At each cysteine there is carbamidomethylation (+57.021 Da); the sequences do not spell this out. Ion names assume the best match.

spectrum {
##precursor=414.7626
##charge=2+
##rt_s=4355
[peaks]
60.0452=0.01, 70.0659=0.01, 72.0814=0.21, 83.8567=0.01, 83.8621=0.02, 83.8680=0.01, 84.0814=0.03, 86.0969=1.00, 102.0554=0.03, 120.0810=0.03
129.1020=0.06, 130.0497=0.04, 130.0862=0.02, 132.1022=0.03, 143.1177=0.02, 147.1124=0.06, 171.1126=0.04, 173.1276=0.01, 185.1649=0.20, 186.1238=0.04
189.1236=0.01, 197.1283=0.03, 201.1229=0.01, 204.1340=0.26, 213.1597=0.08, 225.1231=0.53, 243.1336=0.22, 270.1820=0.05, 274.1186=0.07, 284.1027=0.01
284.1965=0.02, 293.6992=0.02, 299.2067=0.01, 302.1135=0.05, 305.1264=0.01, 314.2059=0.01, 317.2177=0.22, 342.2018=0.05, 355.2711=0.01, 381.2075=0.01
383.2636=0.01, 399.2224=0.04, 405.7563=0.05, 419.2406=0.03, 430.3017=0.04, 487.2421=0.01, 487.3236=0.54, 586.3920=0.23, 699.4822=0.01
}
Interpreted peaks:
- y1 +K, 147.1124
- y2 +G, 204.1340
- y3 +L, 317.2177
- y4 +I, 430.3017
- y5 +G, 487.3236
- y6 +V, 586.3920
- y6++, 293.6992
- y7 +L, 699.4822
- b1 +(+42.01)-S, 130.0497
- b2 +L, 243.1336
- b3 +V, 342.2018
- b4 +G, 399.2224
- y1-H2O, 129.1020
- y1-NH3, 130.0862
- y2-H2O, 186.1238
- y3-H2O, 299.2067
- b2-H2O, 225.1231
- a1, 102.0554
- a3, 314.2059
- parent-H2O++, 405.7563
- internal GI-CO, 143.1177
- internal GI, 171.1126
- internal LV-CO, 185.1649
- internal LV, 213.1597
- internal LVG, 270.1820
- internal GIL, 284.1965
- internal LVGI, 383.2636
- immonium S, 60.0452
- immonium V, 72.0814
- immonium K-NH3, 84.0814
- immonium L/I, 86.0969
Putative IDs:
  (+42.01)-SLVGILGK [low]
  (+42.01)-SIVGLIGK [low]
Neutral mass: 827.511 Da

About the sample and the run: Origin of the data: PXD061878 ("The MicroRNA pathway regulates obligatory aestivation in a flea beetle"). Organism of origin: Psylliodes chrysocephalus. The protease here was trypsin. Instrument: Q Exactive; fragmentation: HCD.